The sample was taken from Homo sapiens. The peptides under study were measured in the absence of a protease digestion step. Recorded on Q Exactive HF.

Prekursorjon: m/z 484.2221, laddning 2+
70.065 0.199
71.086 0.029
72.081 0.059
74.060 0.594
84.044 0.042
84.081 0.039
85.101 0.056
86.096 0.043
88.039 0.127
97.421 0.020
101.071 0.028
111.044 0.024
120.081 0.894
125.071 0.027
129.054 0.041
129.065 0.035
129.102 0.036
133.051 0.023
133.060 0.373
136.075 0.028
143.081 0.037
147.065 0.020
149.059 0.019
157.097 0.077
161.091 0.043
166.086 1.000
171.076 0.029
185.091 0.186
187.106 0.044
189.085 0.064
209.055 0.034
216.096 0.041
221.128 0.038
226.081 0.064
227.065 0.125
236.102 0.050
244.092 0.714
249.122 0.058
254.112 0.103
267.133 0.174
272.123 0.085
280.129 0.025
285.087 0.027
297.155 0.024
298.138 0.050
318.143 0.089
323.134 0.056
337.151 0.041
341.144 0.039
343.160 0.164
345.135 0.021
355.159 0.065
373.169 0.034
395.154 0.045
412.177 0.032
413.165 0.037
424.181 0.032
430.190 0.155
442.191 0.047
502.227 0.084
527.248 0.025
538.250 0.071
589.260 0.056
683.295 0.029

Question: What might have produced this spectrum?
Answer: DQVSPSSTF
ID confidence: 99%

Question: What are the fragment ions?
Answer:
166.086,y1
120.081,F immonium
244.092,b2
74.060,T immonium
70.065,P immonium
185.091,int SP
267.133,y2
343.160,b3
430.190,b4
88.039,a1
227.065,b2-NH3
254.112,int SPS-H2O
272.123,int SPS
157.097,int SP-CO
538.250,y5
189.085,int ST
226.081,b2-H2O
72.081,V immonium
249.122,y2-H2O
187.106,int VS
161.091,int ST-CO
84.044,Q-NH3 immonium
216.096,a2
413.165,b4-NH3
373.169,int PSST
412.177,b4-H2O
683.295,b7-H2O
171.076,int ST-H2O
101.071,Q immonium
527.248,b5